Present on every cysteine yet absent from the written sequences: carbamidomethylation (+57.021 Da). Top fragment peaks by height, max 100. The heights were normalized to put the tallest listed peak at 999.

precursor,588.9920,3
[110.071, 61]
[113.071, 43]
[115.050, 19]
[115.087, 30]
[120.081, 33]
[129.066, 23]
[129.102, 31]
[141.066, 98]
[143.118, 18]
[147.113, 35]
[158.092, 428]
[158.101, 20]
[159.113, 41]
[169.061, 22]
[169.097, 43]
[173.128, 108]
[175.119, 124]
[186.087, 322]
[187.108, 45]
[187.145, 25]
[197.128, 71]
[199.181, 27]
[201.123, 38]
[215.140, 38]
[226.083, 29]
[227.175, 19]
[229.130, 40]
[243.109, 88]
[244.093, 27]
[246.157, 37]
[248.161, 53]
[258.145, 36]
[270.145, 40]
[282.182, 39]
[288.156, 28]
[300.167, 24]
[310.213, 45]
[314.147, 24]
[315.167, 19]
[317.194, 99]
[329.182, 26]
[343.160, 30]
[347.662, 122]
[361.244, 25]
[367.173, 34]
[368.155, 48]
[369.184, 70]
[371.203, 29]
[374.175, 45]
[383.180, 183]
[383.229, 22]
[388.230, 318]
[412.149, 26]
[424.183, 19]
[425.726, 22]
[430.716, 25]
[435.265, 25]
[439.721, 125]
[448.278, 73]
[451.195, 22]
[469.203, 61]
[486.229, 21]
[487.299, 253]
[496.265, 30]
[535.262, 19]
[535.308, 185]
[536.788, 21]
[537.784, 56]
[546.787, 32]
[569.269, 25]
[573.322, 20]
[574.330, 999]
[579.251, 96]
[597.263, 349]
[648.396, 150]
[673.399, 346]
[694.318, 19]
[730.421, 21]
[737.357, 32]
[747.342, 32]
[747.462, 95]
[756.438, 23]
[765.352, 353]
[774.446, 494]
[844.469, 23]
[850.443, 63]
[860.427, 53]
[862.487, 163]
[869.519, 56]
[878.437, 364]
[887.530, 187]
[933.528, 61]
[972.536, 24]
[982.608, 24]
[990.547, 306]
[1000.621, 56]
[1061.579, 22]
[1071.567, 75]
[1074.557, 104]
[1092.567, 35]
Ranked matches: {"TEHTQPAILTVSVAAAR": "near certain"}
Modified residues: none; Precursor error: +0.7 ppm; Matched intensity: 73%; Bond coverage: 14 of 16; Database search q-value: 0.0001; Protein: Malonyl CoA-acyl carrier protein transacylase (fabD, A0A857DMF9); Organism: Dehalobacter restrictus; Order taken from the database: T1-H3
Annotation: 110.071 [imm(H)] | 158.092 [y1-NH3] | 159.113 [int. VS-CO] | 169.097 [int. PA] | 173.128 [int. TV-CO] | 175.119 [y1] | 187.108 [int. VS] | 187.145 [int. LT-CO] | 197.128 [int. LT-H2O] | 199.181 [int. IL-CO] | 201.123 [int. TV] | 215.140 [int. LT] | 227.175 [int. IL] | 229.130 [y2-NH3] | 246.157 [y2] | 258.145 [int. SVA] | 270.145 [int. TVS-H2O] | 282.182 [int. PAI] | 288.156 [int. TVS] | 300.167 [y3-NH3] | 317.194 [y3] | 329.182 [int. SVAA] | 347.662 [b6++] | 367.173 [int. HTQ] | 368.155 [b3] | 371.203 [y4-NH3] | 374.175 [b7-H2O++] | 383.180 [b7++] | 388.230 [y4] | 430.716 [b8-H2O++] | 435.265 [y9-H2O++] | 439.721 [b8++] | 451.195 [b4-H2O] | 469.203 [b4] | 487.299 [y5] | 496.265 [b9++] | 537.784 [b10-H2O++] | 546.787 [b10++] | 569.269 [a5] | 574.330 [y6] | 579.251 [b5-H2O] | 597.263 [b5] | 673.399 [y7] | 694.318 [b6] | 737.357 [a7] | 747.342 [b7-H2O] | 756.438 [y8-H2O] | 765.352 [b7] | 774.446 [y8] | 850.443 [a8] | 860.427 [b8-H2O] | 869.519 [y9-H2O] | 878.437 [b8] | 887.530 [y9] | 982.608 [y10-H2O] | 1000.621 [y10] | 1074.557 [b10-H2O] | 1092.567 [b10]

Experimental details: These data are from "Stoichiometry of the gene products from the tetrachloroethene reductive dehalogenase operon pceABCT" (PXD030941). Organism: Dehalobacter restrictus. Proteins were proteolysed with trypsin. The spectra come from Orbitrap Exploris 480, and fragmentation was by HCD.